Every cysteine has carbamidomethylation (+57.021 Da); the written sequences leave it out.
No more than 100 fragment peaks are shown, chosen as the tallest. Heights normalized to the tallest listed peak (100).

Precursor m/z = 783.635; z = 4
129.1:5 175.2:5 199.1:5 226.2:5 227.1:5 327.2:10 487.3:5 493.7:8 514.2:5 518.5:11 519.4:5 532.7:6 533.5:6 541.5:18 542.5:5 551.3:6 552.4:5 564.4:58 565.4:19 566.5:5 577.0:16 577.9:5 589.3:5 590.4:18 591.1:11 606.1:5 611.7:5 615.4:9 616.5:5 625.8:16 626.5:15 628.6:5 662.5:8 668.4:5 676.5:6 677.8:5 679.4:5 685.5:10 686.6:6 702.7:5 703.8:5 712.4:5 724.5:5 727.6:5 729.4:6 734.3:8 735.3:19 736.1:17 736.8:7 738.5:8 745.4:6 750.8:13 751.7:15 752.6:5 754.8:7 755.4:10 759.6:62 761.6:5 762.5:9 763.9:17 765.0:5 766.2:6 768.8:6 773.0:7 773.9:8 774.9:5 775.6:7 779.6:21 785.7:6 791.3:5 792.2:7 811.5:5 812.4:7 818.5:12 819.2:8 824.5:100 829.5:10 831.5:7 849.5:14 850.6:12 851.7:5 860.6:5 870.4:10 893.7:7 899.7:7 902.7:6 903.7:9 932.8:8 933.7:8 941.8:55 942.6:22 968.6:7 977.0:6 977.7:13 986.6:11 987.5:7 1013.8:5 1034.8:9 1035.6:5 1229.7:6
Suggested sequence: GIRPGT(+79.97)PPAHDAPGASVLQNEHSFQAQLR 99%
Modifications: phosphorylation on T6 | Molecular formula: C132H208N43O44P | Share of listed intensity explained: 44% | Cleavages seen: 13 of 28 | Neutral mass: 3130.511 Da
Fragment ions: 175.2 -> y1 | 487.3 -> y4 | 615.4 -> y5 | 762.5 -> y6 | 849.5 -> y7 | 986.6 -> y8 | 1229.7 -> y10 | 941.8 -> y17^2+ | 1034.8 -> y19^2+ | 824.5 -> y23^3+ | 327.2 -> b3 | 662.5 -> b6 | 590.4 -> b11^2+ | 738.5 -> b15^2+ | 564.4 -> b6-98 | 541.5 -> b11-98^2+ | 577.0 -> b12-98^2+ or y15^3+ | 625.8 -> b12^2+ or b13-98^2+ | 759.6 -> precursor-98^4+ | 565.4 -> b6-98 isotope | 987.5 -> y8 isotope

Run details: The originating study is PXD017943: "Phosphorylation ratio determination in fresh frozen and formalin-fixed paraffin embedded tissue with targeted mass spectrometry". Source organism: Homo sapiens. Experimental condition: material: fresh frozen brain tissue; clinical group: normal brain. Measurements were performed with Orbitrap Fusion Lumos as the instrument. Fragments were measured at unit resolution, so match them within 0.5 m/z.